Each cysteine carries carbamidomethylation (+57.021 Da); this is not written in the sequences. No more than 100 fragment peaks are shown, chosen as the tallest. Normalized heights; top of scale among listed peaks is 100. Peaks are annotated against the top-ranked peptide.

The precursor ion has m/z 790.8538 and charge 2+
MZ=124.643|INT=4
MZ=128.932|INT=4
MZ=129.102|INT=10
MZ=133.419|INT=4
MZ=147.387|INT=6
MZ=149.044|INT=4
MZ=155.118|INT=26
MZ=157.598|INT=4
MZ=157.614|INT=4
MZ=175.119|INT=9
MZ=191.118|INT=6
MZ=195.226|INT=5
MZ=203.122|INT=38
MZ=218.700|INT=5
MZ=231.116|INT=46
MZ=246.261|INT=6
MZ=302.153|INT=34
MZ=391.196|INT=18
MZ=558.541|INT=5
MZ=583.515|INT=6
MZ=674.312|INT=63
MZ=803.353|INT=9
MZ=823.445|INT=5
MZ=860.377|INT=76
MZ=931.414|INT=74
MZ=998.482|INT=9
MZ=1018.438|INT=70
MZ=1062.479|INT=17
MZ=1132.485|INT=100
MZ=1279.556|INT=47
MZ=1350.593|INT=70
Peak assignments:
* 175.119 = y1
* 203.122 = a2
* 231.116 = b2
* 302.153 = b3
* 391.196 = y3
* 674.312 = y6
* 803.353 = y7
* 860.377 = y8
* 931.414 = y9
* 1018.438 = y10
* 1132.485 = y11
* 1279.556 = y12
* 1350.593 = y13
Putative peptide: VMAFNSAGEGPESER
Confidence: firm, 99%
Mods: none | Theoretical neutral mass: 1579.6937 Da | Cleavages seen: 10 of 14 | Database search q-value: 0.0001 | Order not fixed by the main ion series: V1-M2, G10-E12, S13-E14

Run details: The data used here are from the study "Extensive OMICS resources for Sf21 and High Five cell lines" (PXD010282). The study covers Spodoptera frugiperda and Trichoplusia ni. The sample: strain: High Five; material: cells; extract: tryptic peptides, high pH reversed-phase prefractionated; method: MaxQuant Andromeda peak list, HCD FTMS. The protease used was trypsin. Peaks come from MaxQuant's processed lists, in which most multiply charged fragments are given as 1+.